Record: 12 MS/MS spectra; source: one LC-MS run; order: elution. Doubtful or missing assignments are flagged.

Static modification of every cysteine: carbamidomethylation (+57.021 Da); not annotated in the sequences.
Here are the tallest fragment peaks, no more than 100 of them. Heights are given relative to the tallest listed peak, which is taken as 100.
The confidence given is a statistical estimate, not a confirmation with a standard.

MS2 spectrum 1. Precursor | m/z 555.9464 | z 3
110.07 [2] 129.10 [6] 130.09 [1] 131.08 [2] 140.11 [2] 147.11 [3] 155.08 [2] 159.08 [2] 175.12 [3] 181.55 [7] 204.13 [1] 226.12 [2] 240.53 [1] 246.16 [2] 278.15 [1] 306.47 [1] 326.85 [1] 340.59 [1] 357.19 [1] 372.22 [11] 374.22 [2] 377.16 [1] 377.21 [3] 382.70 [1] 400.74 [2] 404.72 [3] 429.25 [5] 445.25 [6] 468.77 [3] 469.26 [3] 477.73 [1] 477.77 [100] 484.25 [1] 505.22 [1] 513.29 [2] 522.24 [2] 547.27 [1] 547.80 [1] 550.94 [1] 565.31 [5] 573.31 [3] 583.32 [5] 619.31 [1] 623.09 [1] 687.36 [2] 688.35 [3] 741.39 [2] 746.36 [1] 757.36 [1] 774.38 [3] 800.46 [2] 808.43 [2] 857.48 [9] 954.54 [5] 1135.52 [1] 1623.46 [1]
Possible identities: {"QQHQK[+56.0262]GQSNQAQAR as its M+1 isotope": 0.40, "none of these": 0.60}
Identified fragments: 445.25 y4 | 688.35 b5-18 | 774.38 y7 | 175.12 y1 | 573.31 y5 | 110.07 immonium H | 374.22 y3 | 246.16 y2 | 687.36 y6 | 522.24 b4 | 746.36 b6-17 | 757.36 y7-17 | 357.19 y3-17 | 505.22 b4-17 | 377.16 b3-17

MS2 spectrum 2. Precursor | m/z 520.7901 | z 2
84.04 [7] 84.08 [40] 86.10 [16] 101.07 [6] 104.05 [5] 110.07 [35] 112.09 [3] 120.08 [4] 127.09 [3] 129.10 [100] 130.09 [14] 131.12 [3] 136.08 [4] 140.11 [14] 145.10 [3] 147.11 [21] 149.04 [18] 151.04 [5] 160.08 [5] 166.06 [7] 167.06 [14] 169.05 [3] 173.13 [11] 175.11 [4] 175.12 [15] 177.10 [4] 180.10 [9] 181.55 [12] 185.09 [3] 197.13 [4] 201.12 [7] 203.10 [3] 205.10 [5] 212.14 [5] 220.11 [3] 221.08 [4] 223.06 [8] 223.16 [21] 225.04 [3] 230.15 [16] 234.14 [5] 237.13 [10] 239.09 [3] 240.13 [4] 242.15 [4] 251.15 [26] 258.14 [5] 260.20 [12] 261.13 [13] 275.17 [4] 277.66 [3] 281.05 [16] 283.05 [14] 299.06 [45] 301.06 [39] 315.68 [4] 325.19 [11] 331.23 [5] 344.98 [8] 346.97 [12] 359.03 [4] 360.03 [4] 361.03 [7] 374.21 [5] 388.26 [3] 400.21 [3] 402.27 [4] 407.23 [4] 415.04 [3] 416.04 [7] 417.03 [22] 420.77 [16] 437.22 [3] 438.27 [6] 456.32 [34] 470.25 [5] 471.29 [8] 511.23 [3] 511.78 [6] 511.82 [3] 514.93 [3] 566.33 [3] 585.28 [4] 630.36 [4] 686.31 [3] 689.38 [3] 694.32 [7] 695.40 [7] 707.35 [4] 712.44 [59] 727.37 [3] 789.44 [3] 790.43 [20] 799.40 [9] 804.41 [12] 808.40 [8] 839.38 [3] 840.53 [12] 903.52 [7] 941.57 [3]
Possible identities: {"HLTASEAK[+56.0262]K": 0.75, "none of these": 0.25}
Identified fragments: 129.10 y1-18 | 84.08 immonium K-17 | 110.07 immonium H | 251.15 b2 | 223.16 a2 | 147.11 y1 | 790.43 y7 | 86.10 immonium L/I | 130.09 y1-17 | 903.52 y8 | 84.04 immonium E-18 | 511.78 p-18(2+) | 331.23 y2 | 402.27 y3 | 689.38 y6

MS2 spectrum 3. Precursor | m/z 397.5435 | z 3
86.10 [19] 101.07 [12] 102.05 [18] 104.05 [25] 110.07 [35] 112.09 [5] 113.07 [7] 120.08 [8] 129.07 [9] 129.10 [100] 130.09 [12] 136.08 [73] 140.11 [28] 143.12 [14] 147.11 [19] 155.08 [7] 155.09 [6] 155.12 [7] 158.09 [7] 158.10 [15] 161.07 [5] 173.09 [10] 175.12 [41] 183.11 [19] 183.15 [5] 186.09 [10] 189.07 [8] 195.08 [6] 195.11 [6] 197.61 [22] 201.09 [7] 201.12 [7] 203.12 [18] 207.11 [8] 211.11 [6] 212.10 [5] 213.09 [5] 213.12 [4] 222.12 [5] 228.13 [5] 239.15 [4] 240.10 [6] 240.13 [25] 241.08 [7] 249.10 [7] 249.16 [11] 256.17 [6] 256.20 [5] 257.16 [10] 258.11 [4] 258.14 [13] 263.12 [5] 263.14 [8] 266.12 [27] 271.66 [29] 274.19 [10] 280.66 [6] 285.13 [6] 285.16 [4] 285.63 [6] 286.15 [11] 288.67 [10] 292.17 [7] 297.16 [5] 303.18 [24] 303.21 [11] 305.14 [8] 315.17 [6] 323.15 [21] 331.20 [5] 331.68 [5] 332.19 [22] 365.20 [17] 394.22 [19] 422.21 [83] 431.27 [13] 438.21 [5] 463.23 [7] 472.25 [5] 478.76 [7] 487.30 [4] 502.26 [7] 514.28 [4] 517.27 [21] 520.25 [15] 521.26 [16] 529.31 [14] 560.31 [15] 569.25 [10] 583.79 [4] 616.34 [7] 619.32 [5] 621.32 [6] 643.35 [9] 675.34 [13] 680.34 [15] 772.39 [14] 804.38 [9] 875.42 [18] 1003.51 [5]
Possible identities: {"YAK[+56.0262]ENPEKR": 0.75, "none of these": 0.25}
Identified fragments: 136.08 immonium Y | 175.12 y1 | 266.12 b4-17(2+) | 323.15 b5-17(2+) | 102.05 immonium E | 529.31 y4 | 772.39 y6 | 303.21 y2 | 643.35 y5 | 207.11 a2 | 478.76 y7(2+) | 158.09 y1-17 | 112.09 immonium R-17 | 514.28 y8(2+)

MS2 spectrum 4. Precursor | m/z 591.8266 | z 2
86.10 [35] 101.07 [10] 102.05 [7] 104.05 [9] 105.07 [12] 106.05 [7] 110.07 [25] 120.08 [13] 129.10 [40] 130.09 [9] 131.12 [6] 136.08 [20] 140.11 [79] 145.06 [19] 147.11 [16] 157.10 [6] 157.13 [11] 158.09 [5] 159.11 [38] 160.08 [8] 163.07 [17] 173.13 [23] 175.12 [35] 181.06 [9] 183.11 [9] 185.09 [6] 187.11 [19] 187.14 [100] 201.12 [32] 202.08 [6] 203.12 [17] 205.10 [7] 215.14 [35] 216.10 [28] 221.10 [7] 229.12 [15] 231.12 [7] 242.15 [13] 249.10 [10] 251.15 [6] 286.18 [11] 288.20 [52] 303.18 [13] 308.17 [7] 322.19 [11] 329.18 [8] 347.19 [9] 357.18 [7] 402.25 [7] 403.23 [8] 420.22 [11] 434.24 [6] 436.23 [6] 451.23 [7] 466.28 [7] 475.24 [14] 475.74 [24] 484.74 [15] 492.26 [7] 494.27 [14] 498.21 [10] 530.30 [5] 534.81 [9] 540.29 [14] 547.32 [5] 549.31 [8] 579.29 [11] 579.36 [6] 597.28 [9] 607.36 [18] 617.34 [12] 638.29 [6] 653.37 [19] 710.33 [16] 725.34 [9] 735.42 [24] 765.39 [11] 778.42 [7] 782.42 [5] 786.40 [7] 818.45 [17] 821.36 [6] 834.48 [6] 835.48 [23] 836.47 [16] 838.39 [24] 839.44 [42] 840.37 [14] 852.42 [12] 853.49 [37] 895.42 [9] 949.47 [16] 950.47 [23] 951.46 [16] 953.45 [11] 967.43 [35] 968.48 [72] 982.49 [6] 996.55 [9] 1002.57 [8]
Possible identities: {"SVIGHLQTK[+56.0262]GS": 0.75, "none of these": 0.25}
Identified fragments: 159.11 a2 | 86.10 immonium L/I | 110.07 immonium H | 735.42 b7 | 187.11 b2 | 145.06 y2-18 | 607.36 b6 | 163.07 y2 | 818.45 b8-18 | 836.47 b8 | 494.27 b5 | 101.07 immonium Q | 996.55 y9 | 347.19 y3 | 329.18 y3-18 | 1002.57 b9-18 | 106.05 y1 | 466.28 a5 | 579.36 a6 | 530.30 b10-18(2+)

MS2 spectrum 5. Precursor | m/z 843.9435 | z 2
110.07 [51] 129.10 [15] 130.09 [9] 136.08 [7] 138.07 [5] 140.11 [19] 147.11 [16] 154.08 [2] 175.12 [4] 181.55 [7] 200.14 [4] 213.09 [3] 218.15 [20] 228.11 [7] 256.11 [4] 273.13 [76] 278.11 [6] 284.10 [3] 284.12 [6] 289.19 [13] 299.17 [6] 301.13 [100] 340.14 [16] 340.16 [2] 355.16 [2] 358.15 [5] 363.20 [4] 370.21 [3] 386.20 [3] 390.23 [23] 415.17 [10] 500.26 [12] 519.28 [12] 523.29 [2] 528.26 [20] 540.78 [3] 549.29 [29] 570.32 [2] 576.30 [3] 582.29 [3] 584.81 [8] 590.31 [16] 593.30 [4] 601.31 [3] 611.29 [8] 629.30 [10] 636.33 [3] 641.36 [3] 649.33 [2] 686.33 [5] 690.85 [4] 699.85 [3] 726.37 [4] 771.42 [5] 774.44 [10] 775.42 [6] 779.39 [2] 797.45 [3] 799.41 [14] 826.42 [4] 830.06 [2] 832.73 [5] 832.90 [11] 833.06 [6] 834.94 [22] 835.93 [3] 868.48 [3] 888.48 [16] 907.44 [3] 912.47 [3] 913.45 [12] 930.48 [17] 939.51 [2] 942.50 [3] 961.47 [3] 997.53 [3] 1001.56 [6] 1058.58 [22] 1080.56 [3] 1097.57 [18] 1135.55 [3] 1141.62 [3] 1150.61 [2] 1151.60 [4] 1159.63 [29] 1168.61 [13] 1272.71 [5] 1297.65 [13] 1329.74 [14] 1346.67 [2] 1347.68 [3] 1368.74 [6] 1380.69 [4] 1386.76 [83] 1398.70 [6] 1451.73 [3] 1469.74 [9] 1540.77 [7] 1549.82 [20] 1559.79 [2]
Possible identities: {"HYGGLTGLNK[+56.0262]AETAAK": 0.90}
Identified fragments: 301.13 b2 | 1386.76 y14 | 273.13 a2 | 110.07 immonium H | 549.29 b10(2+) | 1159.63 y11 | 390.23 y4 | 1058.58 y10 | 834.94 p-18(2+) | 218.15 y2 | 528.26 b5 | 1549.82 y15 | 1097.57 b10 | 590.31 y6 | 888.48 y8 | 147.11 y1 | 340.14 b3-18 | 129.10 y1-18 | 799.41 b8 | 1329.74 y13 | 289.19 y3 | 1168.61 b11 | 1297.65 b12 | 500.26 a5 | 519.28 y5 | 913.45 b9 | 629.30 b6 | 774.44 y7 | 415.17 b4 | 130.09 y1-17 | 1469.74 b14 | 584.81 b11(2+) | 611.29 b6-18 | 1540.77 b15 | 136.08 immonium Y | 278.11 internal-YGG | 1001.56 y9 | 299.17 internal-NK[+56.0262] | 775.42 y15(2+) | 1398.70 b13 | 1368.74 y14-18 | 686.33 b7 | 1272.71 y12 | 358.15 b3 | 771.42 a8 | 726.37 b14-18(2+) | 690.85 b13-18(2+) | 200.14 y2-18 | 1380.69 b13-18 | 370.21 internal-NK[+56.0262]A | 601.31 a6 | 1141.62 y11-18 | 386.20 internal-TGLN | 699.85 b13(2+) | 576.30 b11-17(2+) | 1451.73 b14-18 | 649.33 b12(2+) | 1150.61 b11-18

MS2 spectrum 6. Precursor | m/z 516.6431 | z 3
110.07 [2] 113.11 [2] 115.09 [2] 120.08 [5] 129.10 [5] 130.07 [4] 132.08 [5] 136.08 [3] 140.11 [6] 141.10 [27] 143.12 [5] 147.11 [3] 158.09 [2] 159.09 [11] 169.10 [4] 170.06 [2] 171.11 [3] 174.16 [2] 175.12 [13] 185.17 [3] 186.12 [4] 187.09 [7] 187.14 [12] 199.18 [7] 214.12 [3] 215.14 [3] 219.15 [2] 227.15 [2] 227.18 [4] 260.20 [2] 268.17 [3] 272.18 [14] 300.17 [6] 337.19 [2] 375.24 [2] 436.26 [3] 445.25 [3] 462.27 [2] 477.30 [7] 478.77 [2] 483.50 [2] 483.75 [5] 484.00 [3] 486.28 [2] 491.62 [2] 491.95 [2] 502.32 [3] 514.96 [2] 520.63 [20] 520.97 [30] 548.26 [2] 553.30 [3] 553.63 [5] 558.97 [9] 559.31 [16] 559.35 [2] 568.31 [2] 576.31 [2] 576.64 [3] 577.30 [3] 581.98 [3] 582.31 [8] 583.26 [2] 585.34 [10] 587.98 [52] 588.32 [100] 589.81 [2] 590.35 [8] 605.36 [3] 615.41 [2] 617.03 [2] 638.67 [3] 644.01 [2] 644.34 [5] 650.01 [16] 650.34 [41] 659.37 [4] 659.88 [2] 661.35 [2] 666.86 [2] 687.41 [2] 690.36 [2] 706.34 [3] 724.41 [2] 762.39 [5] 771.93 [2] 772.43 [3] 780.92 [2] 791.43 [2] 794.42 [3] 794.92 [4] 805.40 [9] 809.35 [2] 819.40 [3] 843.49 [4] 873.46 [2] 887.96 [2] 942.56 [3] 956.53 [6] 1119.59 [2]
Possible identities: {"VAPAPAVVK[+56.0262]K[+56.0262]QEAK": 0.20, "VAPAPAVVK[+56.0262]KQEAK[+56.0262]": 0.15, "none of these": 0.65}
Identified fragments (best match): 143.12 a2 | 129.10 y1-18 | 843.49 y6 | 659.37 y5 | 171.11 b2 | 436.26 b5 | 942.56 y7 | 147.11 y1 | 605.36 y10(2+) | 268.17 b3 | 687.41 b8-18

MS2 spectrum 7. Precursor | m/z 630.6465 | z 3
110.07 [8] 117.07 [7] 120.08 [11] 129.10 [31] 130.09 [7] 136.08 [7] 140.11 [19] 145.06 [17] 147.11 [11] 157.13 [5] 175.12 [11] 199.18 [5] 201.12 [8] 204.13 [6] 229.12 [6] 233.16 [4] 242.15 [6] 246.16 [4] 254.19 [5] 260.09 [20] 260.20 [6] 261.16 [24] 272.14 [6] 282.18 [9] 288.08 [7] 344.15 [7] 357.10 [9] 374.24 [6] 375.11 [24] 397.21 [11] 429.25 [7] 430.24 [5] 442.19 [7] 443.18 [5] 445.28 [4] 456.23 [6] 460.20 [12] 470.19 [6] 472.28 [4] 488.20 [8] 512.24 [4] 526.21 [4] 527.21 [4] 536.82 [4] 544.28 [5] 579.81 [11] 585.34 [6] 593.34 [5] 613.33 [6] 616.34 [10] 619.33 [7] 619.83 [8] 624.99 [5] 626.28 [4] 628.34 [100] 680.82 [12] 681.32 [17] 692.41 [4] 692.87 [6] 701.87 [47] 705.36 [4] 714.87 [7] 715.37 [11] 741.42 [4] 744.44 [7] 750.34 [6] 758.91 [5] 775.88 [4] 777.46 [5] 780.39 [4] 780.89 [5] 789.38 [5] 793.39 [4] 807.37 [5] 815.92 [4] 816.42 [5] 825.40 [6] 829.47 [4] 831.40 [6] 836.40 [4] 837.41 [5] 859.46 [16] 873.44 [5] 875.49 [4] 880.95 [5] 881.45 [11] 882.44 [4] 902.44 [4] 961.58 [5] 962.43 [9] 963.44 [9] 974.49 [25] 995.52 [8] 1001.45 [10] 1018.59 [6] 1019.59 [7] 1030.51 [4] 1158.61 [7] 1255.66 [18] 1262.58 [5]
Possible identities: {"SGDDLFPK[+56.0262]DDKGNAIGGK": 0.90}
Identified fragments: 628.34 y12(2+) | 701.87 y13(2+) | 129.10 y1-18 | 974.49 y10 | 375.11 b4 | 261.16 y3 | 260.09 b3 | 1255.66 y12 | 145.06 b2 | 859.46 y9 | 460.20 a5 | 397.21 internal-PK[+56.0262]D | 147.11 y1 | 579.81 y11(2+) | 120.08 immonium F | 616.34 y7 | 282.18 internal-PK[+56.0262] | 357.10 b4-18 | 488.20 b5 | 201.12 internal-DL-28 | 619.83 y12-18(2+) 13C | 117.07 a2 | 288.08 internal-GDD | 619.33 y12-18(2+) | 344.15 internal-DDL | 1158.61 y11 | 744.44 y8 | 429.25 internal-FPK[+56.0262] | 130.09 y1-17 | 470.19 b5-18 | 204.13 y2 | 374.24 y4 | 229.12 internal-DL | 242.15 internal-AIG | 692.87 y13-18(2+) | 430.24 y9(2+) | 254.19 internal-PK[+56.0262]-28 | 816.42 y15(2+) 13C | 873.44 y16(2+) | 544.28 internal-FPK[+56.0262]D | 512.24 internal-PK[+56.0262]DD | 815.92 y15(2+) | 445.28 y5

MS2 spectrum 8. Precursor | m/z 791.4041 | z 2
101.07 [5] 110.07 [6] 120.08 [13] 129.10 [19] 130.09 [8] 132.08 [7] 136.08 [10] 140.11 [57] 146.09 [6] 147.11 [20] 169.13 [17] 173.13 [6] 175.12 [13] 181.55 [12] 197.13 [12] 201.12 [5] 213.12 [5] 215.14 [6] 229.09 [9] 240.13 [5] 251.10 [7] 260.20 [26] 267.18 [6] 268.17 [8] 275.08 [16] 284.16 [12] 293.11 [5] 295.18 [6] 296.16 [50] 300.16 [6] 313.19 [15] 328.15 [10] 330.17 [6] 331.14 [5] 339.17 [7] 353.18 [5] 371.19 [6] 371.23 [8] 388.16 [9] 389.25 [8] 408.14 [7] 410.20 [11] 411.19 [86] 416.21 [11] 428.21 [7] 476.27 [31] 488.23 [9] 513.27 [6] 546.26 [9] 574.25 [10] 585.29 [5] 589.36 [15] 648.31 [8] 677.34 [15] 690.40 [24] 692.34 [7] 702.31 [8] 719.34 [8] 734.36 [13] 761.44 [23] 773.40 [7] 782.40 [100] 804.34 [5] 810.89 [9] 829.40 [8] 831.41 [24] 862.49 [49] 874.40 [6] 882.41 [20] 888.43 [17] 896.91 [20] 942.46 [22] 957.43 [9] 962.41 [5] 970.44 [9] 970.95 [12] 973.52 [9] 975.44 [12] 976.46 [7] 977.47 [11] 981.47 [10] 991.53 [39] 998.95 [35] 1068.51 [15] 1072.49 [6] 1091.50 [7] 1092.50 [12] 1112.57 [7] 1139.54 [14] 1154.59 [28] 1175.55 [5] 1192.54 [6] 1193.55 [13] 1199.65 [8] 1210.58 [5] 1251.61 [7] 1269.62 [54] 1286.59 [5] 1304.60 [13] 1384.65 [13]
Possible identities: {"QK[+56.0262]DYETATLSEIK": 0.90}
Identified fragments: 782.40 p-18(2+) | 411.19 b6(2+) | 1269.62 y11 | 296.16 b2-17 | 862.49 y8 | 991.53 y9 | 476.27 y4 | 1154.59 y10 | 260.20 y2 | 690.40 y6 | 761.44 y7 | 147.11 y1 | 129.10 y1-18 | 313.19 b2 | 589.36 y5 | 1304.60 b11-18 | 975.44 b8-18 | 197.13 internal-TL-18 | 410.20 b3-18 | 574.25 b4-17 | 136.08 immonium Y | 973.52 y9-18 | 488.23 b8-18(2+) | 130.09 y1-17 | 371.23 y3-18 | 702.31 b5-18 | 428.21 b3 | 1251.61 y11-18 | 408.14 internal-DYE | 874.40 b7-18 | 173.13 internal-LS-28 | 295.18 b2-18 | 215.14 internal-TL | 300.16 internal-K[+56.0262]D | 330.17 internal-LSE | 804.34 b6-17 | 201.12 internal-LS | 293.11 internal-YE | 101.07 a1 | 1175.55 b10-18

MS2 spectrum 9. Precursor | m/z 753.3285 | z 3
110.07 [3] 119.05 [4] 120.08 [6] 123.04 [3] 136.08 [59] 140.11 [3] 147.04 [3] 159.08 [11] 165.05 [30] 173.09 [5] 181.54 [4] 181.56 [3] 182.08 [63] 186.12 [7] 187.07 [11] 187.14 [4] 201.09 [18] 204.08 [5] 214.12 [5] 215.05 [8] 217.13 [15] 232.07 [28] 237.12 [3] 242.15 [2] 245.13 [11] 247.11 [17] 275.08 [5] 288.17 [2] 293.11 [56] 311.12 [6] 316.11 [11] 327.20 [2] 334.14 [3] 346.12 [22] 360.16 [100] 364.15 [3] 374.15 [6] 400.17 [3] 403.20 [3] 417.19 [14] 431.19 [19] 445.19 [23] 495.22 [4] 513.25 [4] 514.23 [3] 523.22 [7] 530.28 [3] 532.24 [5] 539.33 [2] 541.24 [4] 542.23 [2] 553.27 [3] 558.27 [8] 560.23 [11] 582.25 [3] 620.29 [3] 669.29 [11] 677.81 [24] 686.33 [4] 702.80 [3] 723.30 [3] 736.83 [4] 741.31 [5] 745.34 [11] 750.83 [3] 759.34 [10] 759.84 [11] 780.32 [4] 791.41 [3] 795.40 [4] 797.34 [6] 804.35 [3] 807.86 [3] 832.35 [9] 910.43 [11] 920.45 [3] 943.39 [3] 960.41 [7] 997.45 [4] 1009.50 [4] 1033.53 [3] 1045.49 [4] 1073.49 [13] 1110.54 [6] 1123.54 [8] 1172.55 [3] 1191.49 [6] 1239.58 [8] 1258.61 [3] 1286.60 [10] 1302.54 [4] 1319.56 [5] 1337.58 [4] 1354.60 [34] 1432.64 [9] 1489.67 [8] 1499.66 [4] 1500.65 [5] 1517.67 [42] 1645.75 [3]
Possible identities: {"ACNVLQSSHLEDYPFN[+0.9840]AEY": 0.95}
Identified fragments: 360.16 internal-PFN[+0.9840] | 182.08 y1 | 136.08 immonium Y | 293.11 y2-18 | 1517.67 b13 | 1354.60 b12 | 232.07 b2 | 677.81 b12(2+) | 445.19 b4 | 346.12 b3 | 431.19 internal-PFN[+0.9840]A | 201.09 internal-AE | 217.13 internal-PF-28 | 417.19 a4 | 669.29 b12-17(2+) | 759.84 b13(2+) 13C | 245.13 internal-PF | 159.08 internal-N[+0.9840]A-28 | 187.07 internal-N[+0.9840]A | 560.23 internal-PFN[+0.9840]AE | 316.11 internal-N[+0.9840]AE | 759.34 b13(2+) | 1239.58 b11 | 1489.67 a13 | 558.27 b5 | 523.22 internal-DYPF | 186.12 internal-NV-28 | 1110.54 b10 | 120.08 immonium F | 374.15 internal-CNV | 311.12 y2 | 204.08 a2 | 741.31 y6 | 275.08 internal-CN | 214.12 internal-NV | 173.09 internal-AE-28 | 1500.65 b13-17 | 541.24 b5-17 | 997.45 b9 | 686.33 b6 | 1499.66 b13-18 | 1337.58 b12-17 | 495.22 internal-HLED | 750.83 b13-17(2+) | 110.07 immonium H | 723.30 y6-18 | 807.86 b14(2+) | 530.28 a5 | 364.15 y3-18 | 334.14 internal-FN[+0.9840]A | 620.29 b11(2+) | 242.15 internal-LQ | 327.20 internal-NVL

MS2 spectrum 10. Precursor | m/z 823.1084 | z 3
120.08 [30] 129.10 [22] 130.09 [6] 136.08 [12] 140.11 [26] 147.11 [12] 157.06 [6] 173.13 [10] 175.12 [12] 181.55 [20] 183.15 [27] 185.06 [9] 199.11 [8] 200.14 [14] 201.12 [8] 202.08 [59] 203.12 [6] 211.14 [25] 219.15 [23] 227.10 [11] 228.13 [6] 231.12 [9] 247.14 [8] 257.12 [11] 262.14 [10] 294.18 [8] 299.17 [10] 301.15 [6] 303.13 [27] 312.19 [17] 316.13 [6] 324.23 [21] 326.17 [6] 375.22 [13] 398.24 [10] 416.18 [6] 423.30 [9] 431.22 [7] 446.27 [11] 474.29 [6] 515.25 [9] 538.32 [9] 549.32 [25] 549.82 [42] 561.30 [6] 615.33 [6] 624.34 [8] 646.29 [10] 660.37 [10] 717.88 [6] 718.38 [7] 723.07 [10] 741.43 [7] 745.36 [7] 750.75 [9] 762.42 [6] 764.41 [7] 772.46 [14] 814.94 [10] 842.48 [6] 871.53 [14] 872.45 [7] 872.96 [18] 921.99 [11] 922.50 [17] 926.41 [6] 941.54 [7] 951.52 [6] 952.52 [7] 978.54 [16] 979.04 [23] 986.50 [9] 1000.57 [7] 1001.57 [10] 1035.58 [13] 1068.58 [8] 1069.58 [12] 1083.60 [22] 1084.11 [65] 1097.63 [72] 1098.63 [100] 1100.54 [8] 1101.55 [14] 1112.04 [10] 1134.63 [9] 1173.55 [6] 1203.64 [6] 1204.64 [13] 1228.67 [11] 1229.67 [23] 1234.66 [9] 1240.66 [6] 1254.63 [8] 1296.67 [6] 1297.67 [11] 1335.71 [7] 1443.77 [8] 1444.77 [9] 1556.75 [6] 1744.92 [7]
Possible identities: {"SNTPILVDGKDVMPEVNK[+56.0262]VLDK": 0.90}
Identified fragments: 1097.63 y9 | 202.08 b2 | 303.13 b3 | 549.32 y9(2+) | 129.10 y1-18 | 324.23 internal-PIL | 312.19 internal-TPI | 871.53 y7 | 772.46 y6 | 375.22 y3 | 147.11 y1 | 1228.67 y10 | 262.14 y2 | 398.24 internal-VNK[+56.0262] | 538.32 internal-PILVD | 185.06 b2-17 | 423.30 internal-PILV | 624.34 internal-PEVNK[+56.0262] | 294.18 internal-TPI-18 | 1000.57 y8 | 130.09 y1-17 | 474.29 y4 | 301.15 internal-DGK | 326.17 internal-PEV | 416.18 internal-DGKD

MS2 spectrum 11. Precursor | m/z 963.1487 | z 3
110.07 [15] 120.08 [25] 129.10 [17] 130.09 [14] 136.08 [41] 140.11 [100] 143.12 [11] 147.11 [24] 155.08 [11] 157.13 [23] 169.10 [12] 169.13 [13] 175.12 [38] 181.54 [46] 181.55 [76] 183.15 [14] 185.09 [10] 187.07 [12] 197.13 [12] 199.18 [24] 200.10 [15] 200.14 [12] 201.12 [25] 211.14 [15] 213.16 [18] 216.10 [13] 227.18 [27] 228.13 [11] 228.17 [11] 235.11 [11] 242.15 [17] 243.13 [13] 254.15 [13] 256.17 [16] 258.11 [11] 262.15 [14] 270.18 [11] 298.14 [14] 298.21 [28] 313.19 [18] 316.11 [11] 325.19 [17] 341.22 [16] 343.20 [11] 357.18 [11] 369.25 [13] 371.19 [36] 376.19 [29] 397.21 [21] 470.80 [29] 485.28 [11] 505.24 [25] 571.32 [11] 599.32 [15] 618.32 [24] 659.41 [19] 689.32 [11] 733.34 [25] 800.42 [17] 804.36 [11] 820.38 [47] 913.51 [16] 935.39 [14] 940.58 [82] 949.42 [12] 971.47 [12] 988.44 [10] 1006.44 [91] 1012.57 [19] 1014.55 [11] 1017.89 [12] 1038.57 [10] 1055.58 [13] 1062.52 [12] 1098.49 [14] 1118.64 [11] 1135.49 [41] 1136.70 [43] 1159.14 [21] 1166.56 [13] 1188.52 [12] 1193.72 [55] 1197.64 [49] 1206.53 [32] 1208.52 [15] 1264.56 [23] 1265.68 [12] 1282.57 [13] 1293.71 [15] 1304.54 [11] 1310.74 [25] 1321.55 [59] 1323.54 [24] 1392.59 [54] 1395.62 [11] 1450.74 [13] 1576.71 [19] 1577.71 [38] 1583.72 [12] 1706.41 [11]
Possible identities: {"ILAQATSDLVNAIK[+56.0262]ADAEGESDLENSR as its M+1 isotope": 0.90}
Identified fragments: 1006.44 y9 | 1321.55 y12 | 1392.59 y13 | 1197.64 b12 | 820.38 y7 | 1135.49 y10 | 1577.71 y14 13C | 175.12 y1 | 371.19 internal-K[+56.0262]AD | 1206.53 y11 | 376.19 y3 | 298.21 b3 | 227.18 b2 | 505.24 y4 | 1310.74 b13 | 733.34 y6 | 618.32 y5 | 199.18 a2 | 1012.57 b10 | 1576.71 y14 | 313.19 internal-LAQ | 800.42 b8 | 913.51 b9 | 1293.71 b13-17 | 262.15 y2 | 369.25 internal-AIK[+56.0262] | 949.42 y8 | 1188.52 y11-18 | 316.11 internal-DAE | 357.18 internal-LEN | 258.11 internal-ADA | 1304.54 y12-17 | 988.44 y9-18

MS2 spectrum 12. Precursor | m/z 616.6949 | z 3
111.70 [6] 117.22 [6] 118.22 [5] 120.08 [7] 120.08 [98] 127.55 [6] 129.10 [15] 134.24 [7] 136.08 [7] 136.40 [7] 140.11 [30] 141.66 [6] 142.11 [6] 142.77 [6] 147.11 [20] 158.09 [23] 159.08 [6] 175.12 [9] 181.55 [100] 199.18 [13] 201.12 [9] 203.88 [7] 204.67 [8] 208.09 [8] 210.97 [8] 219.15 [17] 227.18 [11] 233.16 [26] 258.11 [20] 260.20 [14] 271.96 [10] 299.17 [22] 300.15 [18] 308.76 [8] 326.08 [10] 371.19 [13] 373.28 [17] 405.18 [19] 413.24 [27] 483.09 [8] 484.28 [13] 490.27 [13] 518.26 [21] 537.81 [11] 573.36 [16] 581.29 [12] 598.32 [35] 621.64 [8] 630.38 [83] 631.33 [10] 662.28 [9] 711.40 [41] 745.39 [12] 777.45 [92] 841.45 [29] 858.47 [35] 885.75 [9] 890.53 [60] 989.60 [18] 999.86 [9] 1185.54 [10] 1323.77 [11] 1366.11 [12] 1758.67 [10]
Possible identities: {"NAIDK[+56.0262]LFVLFGAEILK as its M+1 isotope": 0.90}
Identified fragments: 120.08 immonium F | 777.45 y7 | 630.38 y6 | 890.53 y8 | 711.40 b6 | 858.47 b7 | 598.32 b5 | 841.45 b7-17 | 413.24 internal-IDK[+56.0262] | 158.09 a2 | 299.17 b3 | 258.11 internal-GAE | 147.11 y1 | 405.18 internal-FGAE | 300.15 internal-DK[+56.0262] | 989.60 y9 | 373.28 y3 | 573.36 y5 | 129.10 y1-18 | 260.20 y2 | 371.19 internal-GAEI | 199.18 internal-IL-28 | 484.28 internal-AIDK[+56.0262] | 581.29 b5-17 | 227.18 internal-IL

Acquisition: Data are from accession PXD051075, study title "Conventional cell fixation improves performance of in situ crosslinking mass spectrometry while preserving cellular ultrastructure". Species listed for the study: Escherichia coli and Homo sapiens. The proteins had been digested by trypsin. Setup: Orbitrap Eclipse, HCD.